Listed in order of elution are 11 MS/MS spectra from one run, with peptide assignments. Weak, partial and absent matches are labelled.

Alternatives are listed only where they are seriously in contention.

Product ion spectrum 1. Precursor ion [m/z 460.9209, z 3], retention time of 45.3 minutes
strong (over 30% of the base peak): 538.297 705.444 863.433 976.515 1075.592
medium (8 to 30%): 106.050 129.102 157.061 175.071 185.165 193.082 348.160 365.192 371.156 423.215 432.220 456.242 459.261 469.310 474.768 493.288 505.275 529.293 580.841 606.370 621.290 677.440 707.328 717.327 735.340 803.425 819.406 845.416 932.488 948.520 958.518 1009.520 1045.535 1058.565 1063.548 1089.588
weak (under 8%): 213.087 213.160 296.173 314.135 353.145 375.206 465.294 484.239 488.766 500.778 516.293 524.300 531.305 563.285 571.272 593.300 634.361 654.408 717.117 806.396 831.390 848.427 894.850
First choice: VLKQVHPDTGISS
Conf.: confident, 98%
Modifications: none
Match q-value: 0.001
Termini: one end was not made by the enzyme
Order not fixed by the main ion series: V1-L2, K3-Q4, V5-H6, P7-D8, T9-G10
Marked peaks:
106.050 → y1
175.071 → y2-H2O
185.165 → a2
193.082 → y2
213.160 → b2
314.135 → int PDT
365.192 → int QVH
371.156 → int PDTG
459.261 → b8++
469.310 → b4
484.239 → int PDTGI
493.288 → int KQVH
500.778 → b9-H2O++
529.293 → b10-H2O++
538.297 → b10++
571.272 → int PDTGIS
705.444 → b6
1058.565 → b10-NH3
1075.592 → b10

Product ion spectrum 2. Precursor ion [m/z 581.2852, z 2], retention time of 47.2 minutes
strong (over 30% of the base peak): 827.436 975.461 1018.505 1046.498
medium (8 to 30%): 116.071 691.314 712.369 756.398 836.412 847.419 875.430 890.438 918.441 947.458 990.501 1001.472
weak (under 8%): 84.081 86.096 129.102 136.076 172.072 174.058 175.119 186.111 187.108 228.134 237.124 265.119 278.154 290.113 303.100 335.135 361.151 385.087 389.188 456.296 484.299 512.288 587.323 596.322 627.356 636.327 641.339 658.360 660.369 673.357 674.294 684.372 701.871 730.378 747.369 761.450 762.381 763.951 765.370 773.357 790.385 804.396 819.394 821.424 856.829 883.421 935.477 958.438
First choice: GNYAERVGAGAP
Conf.: confident, 99%
Modifications: none
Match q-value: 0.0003
Termini: one end was not made by the enzyme
Order not fixed by the main ion series: G1-N2, G8-A9
Marked peaks:
116.071 → y1
136.076 → immonium Y
172.072 → b2
187.108 → y2
228.134 → int VGA
335.135 → b3
627.356 → y7
674.294 → b6-NH3
691.314 → b6
756.398 → y8
773.357 → b7-NH3
790.385 → b7
827.436 → y9
918.441 → b9
958.438 → b10-NH3
975.461 → b10
990.501 → y10
1018.505 → a11
1046.498 → b11

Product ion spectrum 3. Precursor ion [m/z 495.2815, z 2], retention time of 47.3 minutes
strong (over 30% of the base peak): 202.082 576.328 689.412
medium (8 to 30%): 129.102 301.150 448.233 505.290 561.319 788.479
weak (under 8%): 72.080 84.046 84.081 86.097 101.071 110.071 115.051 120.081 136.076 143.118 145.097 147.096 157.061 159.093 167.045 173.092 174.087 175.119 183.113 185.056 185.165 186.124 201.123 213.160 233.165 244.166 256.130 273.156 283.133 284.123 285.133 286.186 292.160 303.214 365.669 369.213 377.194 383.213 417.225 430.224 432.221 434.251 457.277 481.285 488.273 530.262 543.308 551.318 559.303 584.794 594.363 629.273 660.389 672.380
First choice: SNVLAAMRK
Conf.: confident, 99%
Modifications: none
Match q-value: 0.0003
Taxon: Mus musculus
Termini: one end was not made by the enzyme
Order not fixed by the main ion series: S1-N2, R8-K9
Marked peaks:
72.080 → immonium V
84.081 → immonium K-NH3
86.097 → immonium L/I
129.102 → y1-H2O
174.087 → a2
185.056 → b2-NH3
185.165 → int VL-CO
202.082 → b2
213.160 → int VL
273.156 → a3
284.123 → b3-NH3
286.186 → y2-NH3
301.150 → b3
303.214 → y2
417.225 → y3-NH3
430.224 → int AAMR
434.251 → y3
505.290 → y4
559.303 → y5-NH3
576.328 → y5
672.380 → y6-NH3
689.412 → y6
788.479 → y7

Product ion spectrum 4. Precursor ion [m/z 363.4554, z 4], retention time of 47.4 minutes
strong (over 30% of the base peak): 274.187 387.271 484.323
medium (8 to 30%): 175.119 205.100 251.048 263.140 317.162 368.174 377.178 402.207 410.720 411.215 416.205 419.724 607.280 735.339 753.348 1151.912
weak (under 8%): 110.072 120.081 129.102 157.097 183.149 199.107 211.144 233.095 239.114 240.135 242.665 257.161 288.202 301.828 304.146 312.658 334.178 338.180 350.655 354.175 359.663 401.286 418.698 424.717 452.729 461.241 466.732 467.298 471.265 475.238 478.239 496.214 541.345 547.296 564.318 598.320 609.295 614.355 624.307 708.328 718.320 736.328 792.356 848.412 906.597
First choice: EKTHEQLTPLVR
Conf.: fairly confident, 90%
Modifications: none
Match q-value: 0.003
Taxon: Mus musculus
Termini: one end was not made by the enzyme
Order not fixed by the main ion series: E1-Q6, L7-T8
Marked peaks:
110.072 → immonium H
175.119 → y1
183.149 → int PL-CO
199.107 → int TP
211.144 → int PL
239.114 → int TH
240.135 → b2-H2O
242.665 → y4++
257.161 → y2-NH3
274.187 → y2
304.146 → b5-H2O++
368.174 → b6-H2O++
377.178 → b6++
387.271 → y3
424.717 → b7-H2O++
467.298 → y4-NH3
475.238 → b8-H2O++
478.239 → b4-H2O
484.323 → y4
496.214 → int THEQ
607.280 → b5-H2O
735.339 → b6-H2O
736.328 → b6-NH3
753.348 → b6

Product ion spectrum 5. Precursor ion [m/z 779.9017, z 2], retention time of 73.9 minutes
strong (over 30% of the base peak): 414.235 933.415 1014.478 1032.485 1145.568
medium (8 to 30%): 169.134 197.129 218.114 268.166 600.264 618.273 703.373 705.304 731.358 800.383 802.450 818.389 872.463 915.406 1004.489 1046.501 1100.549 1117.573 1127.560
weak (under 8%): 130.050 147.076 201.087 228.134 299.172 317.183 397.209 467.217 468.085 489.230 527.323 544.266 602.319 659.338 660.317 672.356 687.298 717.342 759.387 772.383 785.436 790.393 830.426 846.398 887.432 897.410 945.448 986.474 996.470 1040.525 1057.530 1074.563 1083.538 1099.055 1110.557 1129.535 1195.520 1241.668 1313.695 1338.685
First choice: SGESKESLDVIPVAQ
Conf.: confident, 99%
Modifications: none
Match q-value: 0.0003
Taxon: Mus musculus
Termini: one end was not made by the enzyme
Order not fixed by the main ion series: S1-K5
Marked peaks:
130.050 → y1-NH3
147.076 → y1
169.134 → int PV-CO
197.129 → int PV
201.087 → y2-NH3
218.114 → y2
268.166 → int PVA
299.172 → y3-H2O
317.183 → y3
397.209 → y4-NH3
414.235 → y4
467.217 → b9++
489.230 → b5
527.323 → y5
600.264 → b6-H2O
618.273 → b6
687.298 → b7-H2O
705.304 → b7
790.393 → a8
800.383 → b8-H2O
818.389 → b8
915.406 → b9-H2O
933.415 → b9
1004.489 → a10
1014.478 → b10-H2O
1032.485 → b10
1117.573 → a11
1127.560 → b11-H2O
1145.568 → b11

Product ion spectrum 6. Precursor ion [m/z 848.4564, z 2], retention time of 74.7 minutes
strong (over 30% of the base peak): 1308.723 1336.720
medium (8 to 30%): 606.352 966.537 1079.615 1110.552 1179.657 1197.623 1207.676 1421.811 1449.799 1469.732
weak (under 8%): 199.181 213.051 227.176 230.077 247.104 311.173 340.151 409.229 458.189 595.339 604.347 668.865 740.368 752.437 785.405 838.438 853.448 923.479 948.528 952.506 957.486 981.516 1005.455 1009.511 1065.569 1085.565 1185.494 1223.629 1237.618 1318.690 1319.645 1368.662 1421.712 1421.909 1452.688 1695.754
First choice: ILTGNPRVDLQEINN
Conf.: confident, 99%
Modifications: none
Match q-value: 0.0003
Taxon: Mus musculus
Termini: one end was not made by the enzyme
Order not fixed by the main ion series: T3-N5, P6-R7, V8-D9
Marked peaks:
199.181 → a2
227.176 → b2
230.077 → y2-NH3
247.104 → y2
595.339 → b11-H2O++
604.347 → b11++
668.865 → b12++
752.437 → b7
948.528 → b9-H2O
966.537 → b9
1079.615 → b10
1197.623 → y10
1207.676 → b11
1308.723 → a12
1336.720 → b12
1421.811 → a13
1449.799 → b13
1452.688 → y13-NH3
1469.732 → y13

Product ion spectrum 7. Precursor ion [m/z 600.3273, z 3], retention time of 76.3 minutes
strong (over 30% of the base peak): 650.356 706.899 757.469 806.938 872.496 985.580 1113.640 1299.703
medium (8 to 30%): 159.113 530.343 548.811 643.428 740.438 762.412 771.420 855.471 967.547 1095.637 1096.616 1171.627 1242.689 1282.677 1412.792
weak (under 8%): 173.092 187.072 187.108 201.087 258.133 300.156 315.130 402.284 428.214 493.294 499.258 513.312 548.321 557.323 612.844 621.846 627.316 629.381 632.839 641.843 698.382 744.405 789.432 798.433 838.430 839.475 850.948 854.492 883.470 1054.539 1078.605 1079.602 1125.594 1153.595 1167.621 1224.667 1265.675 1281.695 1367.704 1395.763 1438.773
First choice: SVAELGEQIDNLQRVK
Conf.: confident, 99%
Modifications: none
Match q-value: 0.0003
Termini: one end was not made by the enzyme
Order not fixed by the main ion series: S1-V2, R14-K16
Marked peaks:
159.113 → a2
173.092 → int AE-CO
187.072 → int GE
187.108 → b2
201.087 → int AE
300.156 → int VAE
315.130 → int GEQ
402.284 → y3
428.214 → int LGEQ
493.294 → y8++
513.312 → y4-NH3
530.343 → y4
548.321 → y9-H2O++
548.811 → y9-NH3++
557.323 → y9++
612.844 → y10-H2O++
621.846 → y10++
641.843 → y11-NH3++
643.428 → y5
650.356 → y11++
698.382 → y12-NH3++
706.899 → y12++
740.438 → y6-NH3
757.469 → y6
762.412 → y13-H2O++
771.420 → y13++
806.938 → y14++
854.492 → y7-H2O
855.471 → y7-NH3
872.496 → y7
985.580 → y8
1095.637 → y9-H2O
1096.616 → y9-NH3
1113.640 → y9
1224.667 → y10-H2O
1242.689 → y10
1281.695 → y11-H2O
1282.677 → y11-NH3
1299.703 → y11
1395.763 → y12-NH3
1412.792 → y12

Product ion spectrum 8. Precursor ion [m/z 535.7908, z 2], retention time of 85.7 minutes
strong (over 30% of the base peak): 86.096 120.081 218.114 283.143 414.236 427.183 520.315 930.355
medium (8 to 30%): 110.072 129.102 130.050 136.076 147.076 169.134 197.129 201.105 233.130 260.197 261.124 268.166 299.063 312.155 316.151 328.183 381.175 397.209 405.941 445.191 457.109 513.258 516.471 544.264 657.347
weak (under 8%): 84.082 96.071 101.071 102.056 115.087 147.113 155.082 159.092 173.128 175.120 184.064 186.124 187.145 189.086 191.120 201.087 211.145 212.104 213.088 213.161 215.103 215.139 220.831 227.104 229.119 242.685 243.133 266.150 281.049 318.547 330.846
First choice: ESLDVIPVAQ
Conf.: confident, 99%
Modifications: none
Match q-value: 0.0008
Taxon: Mus musculus
Termini: one end was not made by the enzyme
Order not fixed by the main ion series: E1-D4, P7-V8
Marked peaks:
86.096 → immonium L/I
101.071 → immonium Q
102.056 → a1
130.050 → y1-NH3
147.076 → y1
189.086 → a2
201.087 → y2-NH3
218.114 → y2
268.166 → int PVA
312.155 → b3-H2O
316.151 → int SLD
397.209 → y4-NH3
414.236 → y4
427.183 → b4-H2O
445.191 → b4
544.264 → b5
657.347 → b6

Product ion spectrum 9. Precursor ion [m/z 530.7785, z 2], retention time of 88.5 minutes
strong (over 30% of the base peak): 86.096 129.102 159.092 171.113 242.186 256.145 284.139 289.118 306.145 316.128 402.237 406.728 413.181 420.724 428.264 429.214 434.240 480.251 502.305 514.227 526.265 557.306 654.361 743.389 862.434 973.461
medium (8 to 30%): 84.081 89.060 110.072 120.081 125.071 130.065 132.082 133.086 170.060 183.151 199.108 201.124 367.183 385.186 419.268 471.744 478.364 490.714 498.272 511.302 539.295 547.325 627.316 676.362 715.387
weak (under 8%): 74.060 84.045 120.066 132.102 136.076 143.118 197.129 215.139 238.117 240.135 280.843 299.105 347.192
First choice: TPWELKWT
Conf.: confident, 99%
Modifications: none
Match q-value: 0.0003
Termini: one end was not made by the enzyme
Order not fixed by the main ion series: none
Marked peaks:
74.060 → a1
84.045 → immonium E-H2O
84.081 → immonium K-NH3
86.096 → immonium L/I
120.066 → y1
159.092 → immonium W
171.113 → a2
199.108 → b2
306.145 → y2
367.183 → b3-H2O
385.186 → b3
413.181 → int PWE
428.264 → int LKW
429.214 → int WEL
434.240 → y3
471.744 → y7-NH3++
480.251 → y7++
514.227 → b4
526.265 → int PWEL
547.325 → y4
557.306 → int WELK
627.316 → b5
654.361 → int PWELK
676.362 → y5
862.434 → y6

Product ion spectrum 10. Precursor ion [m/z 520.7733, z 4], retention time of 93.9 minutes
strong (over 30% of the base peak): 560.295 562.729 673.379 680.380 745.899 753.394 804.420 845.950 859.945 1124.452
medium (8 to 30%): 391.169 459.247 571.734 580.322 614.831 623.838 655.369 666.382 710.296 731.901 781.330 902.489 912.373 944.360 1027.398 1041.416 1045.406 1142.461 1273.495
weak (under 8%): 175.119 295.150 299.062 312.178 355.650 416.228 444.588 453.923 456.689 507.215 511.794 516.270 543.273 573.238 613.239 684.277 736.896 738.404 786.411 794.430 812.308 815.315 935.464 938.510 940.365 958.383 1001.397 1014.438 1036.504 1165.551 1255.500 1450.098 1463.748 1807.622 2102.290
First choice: ARPALEDLRHSLMPMLET
Conf.: leaning, 75%
Marked peaks:
416.228 → b11+++
453.923 → b12+++
511.794 → b9++
516.270 → precursor-H2O++++
580.322 → b10++
614.831 → b11-H2O++
623.838 → b11++
680.380 → b12++
736.896 → b13-H2O++
745.899 → b13++
753.394 → b7
794.430 → b14++
859.945 → b15++

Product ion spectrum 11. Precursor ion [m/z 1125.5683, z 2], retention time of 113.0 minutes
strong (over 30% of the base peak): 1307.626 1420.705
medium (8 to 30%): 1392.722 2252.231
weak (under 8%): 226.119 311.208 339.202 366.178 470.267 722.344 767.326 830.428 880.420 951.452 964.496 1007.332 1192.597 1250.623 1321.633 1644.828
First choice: VADALASAAGHLDDLPGALSALSD
Conf.: tentative, 60%
Marked peaks:
226.119 → int PGA
339.202 → int LPGA
366.178 → int HLD
470.267 → b5
830.428 → y9
964.496 → b11
1192.597 → b13
1307.626 → b14
1392.722 → a15
1420.705 → b15

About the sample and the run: In terms of species, the sample is from Mus musculus. Sample details: strain: CBB6F1; material: mandible (dentary); genotype: wild type; treatment: post-mortem at 21 °C; time: 24 h post-mortem. Proteins were cut into peptides with trypsin. Mass spectrometer: Q Exactive.